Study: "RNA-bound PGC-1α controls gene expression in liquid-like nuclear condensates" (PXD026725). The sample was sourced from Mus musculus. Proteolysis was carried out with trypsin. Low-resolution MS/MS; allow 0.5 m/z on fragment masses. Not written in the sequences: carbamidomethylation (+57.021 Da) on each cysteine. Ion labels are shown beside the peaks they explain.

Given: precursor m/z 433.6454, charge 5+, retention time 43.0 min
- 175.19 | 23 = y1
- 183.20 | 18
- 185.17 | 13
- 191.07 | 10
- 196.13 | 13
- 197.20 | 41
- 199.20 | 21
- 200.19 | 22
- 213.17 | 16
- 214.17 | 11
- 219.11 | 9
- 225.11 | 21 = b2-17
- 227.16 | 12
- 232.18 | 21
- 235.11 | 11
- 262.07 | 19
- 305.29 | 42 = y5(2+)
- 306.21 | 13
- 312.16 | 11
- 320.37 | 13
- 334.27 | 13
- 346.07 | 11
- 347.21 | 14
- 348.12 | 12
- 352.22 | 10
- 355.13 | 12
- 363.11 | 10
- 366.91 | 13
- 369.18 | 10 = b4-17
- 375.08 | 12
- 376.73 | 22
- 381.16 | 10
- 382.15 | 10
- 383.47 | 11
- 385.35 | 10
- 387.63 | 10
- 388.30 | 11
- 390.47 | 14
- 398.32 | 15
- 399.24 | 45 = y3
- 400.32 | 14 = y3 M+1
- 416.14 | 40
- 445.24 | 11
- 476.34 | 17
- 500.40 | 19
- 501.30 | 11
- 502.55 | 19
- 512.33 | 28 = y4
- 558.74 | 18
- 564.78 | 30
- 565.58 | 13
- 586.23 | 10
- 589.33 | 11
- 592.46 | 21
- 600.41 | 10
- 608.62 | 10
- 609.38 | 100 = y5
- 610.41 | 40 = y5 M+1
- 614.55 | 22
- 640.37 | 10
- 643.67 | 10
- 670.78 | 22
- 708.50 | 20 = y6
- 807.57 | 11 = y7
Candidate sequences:
1) QLGSKDGPPHQVLVVPLHSR, 90%
Molecular formula: C96H158N30O27
Intensity explained: 31%
Bond coverage: 6 of 19
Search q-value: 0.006
From protein: Pre-rRNA-processing protein TSR1 homolog (Tsr1, Q5SWD9)
Residues: 74-93
Organism: Mus musculus
Neutral mass: 2163.191 Da
Stretches of unproven order: Q1-L13, H18-S19